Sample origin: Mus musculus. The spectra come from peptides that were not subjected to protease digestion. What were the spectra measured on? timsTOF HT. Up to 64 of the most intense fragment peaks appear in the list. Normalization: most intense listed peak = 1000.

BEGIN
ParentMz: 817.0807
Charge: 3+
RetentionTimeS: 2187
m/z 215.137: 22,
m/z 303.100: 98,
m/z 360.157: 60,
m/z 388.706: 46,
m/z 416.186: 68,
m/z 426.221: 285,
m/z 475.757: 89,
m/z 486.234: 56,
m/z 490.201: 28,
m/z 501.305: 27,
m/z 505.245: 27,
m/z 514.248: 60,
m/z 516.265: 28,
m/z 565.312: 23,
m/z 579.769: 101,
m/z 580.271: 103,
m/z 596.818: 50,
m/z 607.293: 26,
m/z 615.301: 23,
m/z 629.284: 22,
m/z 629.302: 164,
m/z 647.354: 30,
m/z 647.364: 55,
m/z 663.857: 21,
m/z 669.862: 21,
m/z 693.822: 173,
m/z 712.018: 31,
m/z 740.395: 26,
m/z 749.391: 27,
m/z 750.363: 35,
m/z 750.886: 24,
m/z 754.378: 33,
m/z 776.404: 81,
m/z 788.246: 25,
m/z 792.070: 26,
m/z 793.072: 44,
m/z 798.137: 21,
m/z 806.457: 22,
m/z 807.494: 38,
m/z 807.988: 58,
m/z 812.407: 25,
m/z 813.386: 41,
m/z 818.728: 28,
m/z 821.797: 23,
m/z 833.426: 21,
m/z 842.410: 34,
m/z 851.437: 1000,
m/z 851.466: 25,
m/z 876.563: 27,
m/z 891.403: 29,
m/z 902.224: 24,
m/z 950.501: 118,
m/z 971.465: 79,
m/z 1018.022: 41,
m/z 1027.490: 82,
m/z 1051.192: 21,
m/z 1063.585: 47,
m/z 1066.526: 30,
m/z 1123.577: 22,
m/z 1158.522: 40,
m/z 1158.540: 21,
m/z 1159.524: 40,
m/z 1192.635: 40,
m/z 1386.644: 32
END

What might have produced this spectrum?
(+42.01)-MEIPRQTEMVELVPNGKHLEG
Confidence: 99%
Other candidates: nothing close

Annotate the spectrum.
y7 at 754.378, y8 at 851.437, y8 2+ at 426.221, y9 at 950.501, y9 2+ at 475.757, y10 at 1063.585, y11 at 1192.635, y11 2+ at 596.818, y14 2+ at 776.404, b2 at 303.100, b3 at 416.186, b8 at 1027.490, b8 2+ at 514.248, b9 at 1158.522, b9 2+ at 579.769, b10 2+ at 629.302, b11 at 1386.644, b11 2+ at 693.822, b12 2+ at 750.363, b18 2+ at 1066.526, y5-H2O at 565.312, y8-H2O at 833.426, b8-H2O 2+ at 505.245, EMV internal at 360.157, PNGKHL internal at 647.364, b9 2+ 13C at 580.271, b9 13C at 1159.524

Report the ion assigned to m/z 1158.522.
m/z 1158.522 = b9; the first 9 residues (MEIPRQTEM), charge 1+.

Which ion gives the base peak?
The signal at m/z 851.437 corresponds to y8, namely the last 8 residues (PNGKHLEG), charge 1+.

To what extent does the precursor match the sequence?
Expected m/z 817.0786; deviation +2.5 ppm.

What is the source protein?
Sodium-coupled neutral amino acid transporter 3 (Slc38a3, Q9DCP2), residues 1 to 21.